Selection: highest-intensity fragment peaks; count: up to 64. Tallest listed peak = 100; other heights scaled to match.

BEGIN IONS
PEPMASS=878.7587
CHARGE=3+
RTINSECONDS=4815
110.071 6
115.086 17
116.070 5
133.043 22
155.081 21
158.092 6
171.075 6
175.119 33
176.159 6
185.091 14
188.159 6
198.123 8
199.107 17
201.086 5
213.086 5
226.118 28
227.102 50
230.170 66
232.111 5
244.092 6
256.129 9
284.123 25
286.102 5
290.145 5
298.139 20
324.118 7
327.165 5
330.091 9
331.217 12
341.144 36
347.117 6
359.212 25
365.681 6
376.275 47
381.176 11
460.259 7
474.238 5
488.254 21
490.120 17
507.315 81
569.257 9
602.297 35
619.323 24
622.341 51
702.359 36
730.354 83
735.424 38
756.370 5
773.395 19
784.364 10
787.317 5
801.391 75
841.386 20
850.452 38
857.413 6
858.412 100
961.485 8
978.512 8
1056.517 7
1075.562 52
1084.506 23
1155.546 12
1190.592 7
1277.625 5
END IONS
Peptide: [TMT6plex]-EENQAGPEATTSDPQDLDMK[TMT6plex] (confident)
Precursor mass error: +0.4 ppm; Bonds covered: 17 of 19
Peak assignments:
  155.081 int(GP)
  185.091 int(DP-CO)
  198.123 int(PQ-CO)
  199.107 int(PE-CO)
  201.086 int(EA)
  213.086 int(DP)
  226.118 int(PQ)
  227.102 int(PE)
  230.170 tag ion
  244.092 int(EN)
  284.123 int(GPE)
  298.139 int(PEA)
  331.217 a1
  341.144 int(DPQ)
  359.212 b1
  376.275 y1
  460.259 a2
  488.254 b2
  507.315 y2
  569.257 int(PQDLD)
  602.297 b3
  622.341 y3
  702.359 a4
  730.354 b4
  735.424 y4
  773.395 a5
  784.364 b5-NH3
  801.391 b5
  841.386 b6-NH3
  850.452 y5
  858.412 b6
  961.485 y6-NH3
  978.512 y6
  1056.517 a8
  1075.562 y7
  1084.506 b8
  1155.546 b9
  1190.592 y8
  1277.625 y9

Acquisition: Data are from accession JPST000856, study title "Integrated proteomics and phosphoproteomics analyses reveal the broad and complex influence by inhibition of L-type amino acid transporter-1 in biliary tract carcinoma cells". Taxonomy: Homo sapiens. The sample: strain: KKU-100; material: biliary tract cancer cells; extract: whole proteome. Proteolysis was carried out with trypsin. Recorded on Q Exactive.